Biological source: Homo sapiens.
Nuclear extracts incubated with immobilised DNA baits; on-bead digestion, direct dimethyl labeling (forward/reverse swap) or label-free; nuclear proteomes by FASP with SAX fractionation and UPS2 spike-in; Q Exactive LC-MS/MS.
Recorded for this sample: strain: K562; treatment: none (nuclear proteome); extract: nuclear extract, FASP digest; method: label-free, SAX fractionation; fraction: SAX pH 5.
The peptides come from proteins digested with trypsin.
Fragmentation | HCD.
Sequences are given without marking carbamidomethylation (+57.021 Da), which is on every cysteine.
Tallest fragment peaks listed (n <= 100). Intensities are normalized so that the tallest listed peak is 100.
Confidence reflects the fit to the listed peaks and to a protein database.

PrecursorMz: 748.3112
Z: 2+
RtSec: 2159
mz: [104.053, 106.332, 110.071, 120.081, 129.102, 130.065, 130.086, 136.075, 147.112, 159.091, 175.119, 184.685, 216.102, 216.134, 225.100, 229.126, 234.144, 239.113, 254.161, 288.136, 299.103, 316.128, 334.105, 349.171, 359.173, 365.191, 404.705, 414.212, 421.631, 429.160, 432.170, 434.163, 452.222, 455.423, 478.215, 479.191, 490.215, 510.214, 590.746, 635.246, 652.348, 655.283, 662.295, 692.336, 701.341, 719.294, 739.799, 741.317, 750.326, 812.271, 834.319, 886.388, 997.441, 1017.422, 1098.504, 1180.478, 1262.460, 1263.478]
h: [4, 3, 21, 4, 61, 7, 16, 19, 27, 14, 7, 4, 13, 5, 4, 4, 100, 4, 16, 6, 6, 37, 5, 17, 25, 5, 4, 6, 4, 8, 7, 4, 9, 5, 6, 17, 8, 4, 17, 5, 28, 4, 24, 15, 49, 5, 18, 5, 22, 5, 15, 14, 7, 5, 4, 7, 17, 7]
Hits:
1. WEYMHSPSEN(deam)SK, 0.99
Molecular formula: C65H90N16O23S
Error: -0.5 ppm
Intensity explained: 62%
Bond coverage: 9 of 11
Protein match: Oxygen-dependent coproporphyrinogen-III oxidase, mitochondrial (CPOX, P36551)
Position in protein: 427-438
Order taken from the database: H5-S6, P7-S8
Peak labels:
Imm-M: 104.05
Imm-H: 110.07
y1-18: 129.10
y1-17: 130.09
Imm-Y: 136.08
y1: 147.11
Imm-W: 159.09
y2-18: 216.13
HS internal: 225.10
y2: 234.14
a2: 288.14
b2: 316.13
y3: 349.17
PSEN(deam) internal: 429.16
YMH internal: 432.17
y4: 478.22
b3: 479.19
y10^2+: 590.75
y11^2+: 655.28
y6: 662.30
prec-17^2+: 739.80
b6: 834.32
y8: 886.39
y9: 1017.42
y10: 1180.48
b10: 1262.46